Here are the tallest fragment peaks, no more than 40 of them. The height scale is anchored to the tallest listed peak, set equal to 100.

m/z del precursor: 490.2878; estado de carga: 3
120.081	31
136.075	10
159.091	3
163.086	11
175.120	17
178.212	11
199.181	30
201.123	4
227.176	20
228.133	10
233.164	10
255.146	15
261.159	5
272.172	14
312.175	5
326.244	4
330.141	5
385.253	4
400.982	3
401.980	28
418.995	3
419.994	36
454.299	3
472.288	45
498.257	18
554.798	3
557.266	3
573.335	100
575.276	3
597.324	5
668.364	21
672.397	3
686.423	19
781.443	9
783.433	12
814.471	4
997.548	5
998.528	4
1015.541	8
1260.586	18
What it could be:
- LIVQSNQLTSLPR	0.99
Modified residues: none
Error: +0.4 ppm
Intensity explained: 57%
Measured neutral mass: 1467.842 Da
Residues whose order the peaks leave open: S5-N6
Identified fragments: 175.120 y1 | 272.172 y2 | 385.253 y3 | 472.288 y4 | 573.335 y5 | 686.423 y6 | 814.471 y7 | 1015.541 y9 | 227.176 b2 | 326.244 b3 | 454.299 b4 | 783.433 b7 | 997.548 b9 | 255.146 y2-NH3 | 228.133 y4-NH3++ | 998.528 y9-NH3 | 199.181 a2 | 201.123 int(SL) | 330.141 int(QSN)

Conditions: The study covers Spodoptera frugiperda and Trichoplusia ni. Digestion: trypsin. Fragment m/z values are singly charged equivalents where a charge could be assigned, and as recorded otherwise.